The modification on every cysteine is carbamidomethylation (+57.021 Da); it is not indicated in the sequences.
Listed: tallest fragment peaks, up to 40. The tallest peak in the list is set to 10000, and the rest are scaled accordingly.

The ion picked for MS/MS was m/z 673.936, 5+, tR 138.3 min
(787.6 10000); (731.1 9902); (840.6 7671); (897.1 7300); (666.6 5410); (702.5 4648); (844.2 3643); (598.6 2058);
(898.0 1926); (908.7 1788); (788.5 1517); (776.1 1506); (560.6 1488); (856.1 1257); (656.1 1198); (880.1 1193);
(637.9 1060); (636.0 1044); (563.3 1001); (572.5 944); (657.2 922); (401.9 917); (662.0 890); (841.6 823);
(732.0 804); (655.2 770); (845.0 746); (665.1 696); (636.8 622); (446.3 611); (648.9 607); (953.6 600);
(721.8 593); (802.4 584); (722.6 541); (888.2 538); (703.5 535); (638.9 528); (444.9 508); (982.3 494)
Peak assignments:
666.6: y11^2
731.1: y12^2
787.6: y13^2
844.2: y14^2
908.7: y15^2
982.3: y16^2
655.2: y16^3
802.4: b8
401.9: b8^2
572.5: b11^2
637.9: b12^2
702.5: b13^2
776.1: b14^2
840.6: b15^2
897.1: b16^2
598.6: b16^3
953.6: b17^2
636.0: b17^3
563.3: y14^3 or b11-18^2
Likeliest peptide: SHHNVGGLPEDMEFELIEPINTLFKDEVR (90%)
Modified residues: none
Calculated monoisotopic mass: 3364.6398 Da
Share of listed intensity explained: 77%
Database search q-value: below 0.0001
Protein: GMP synthase [glutamine-hydrolyzing] (guaA, A6QE71)
Position in protein: 345-373
Neutral mass: 3364.644 Da
Order taken from the database: S1-L8, P9-D11, P19-R29

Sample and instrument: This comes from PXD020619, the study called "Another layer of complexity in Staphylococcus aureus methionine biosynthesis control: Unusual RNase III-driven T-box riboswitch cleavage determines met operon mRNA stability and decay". Sample organism: Staphylococcus aureus subsp. aureus str. Newman. Digestion of the proteins employed trypsin. Peptides were fragmented with CID. The fragment scans are low resolution (about ±0.5 m/z).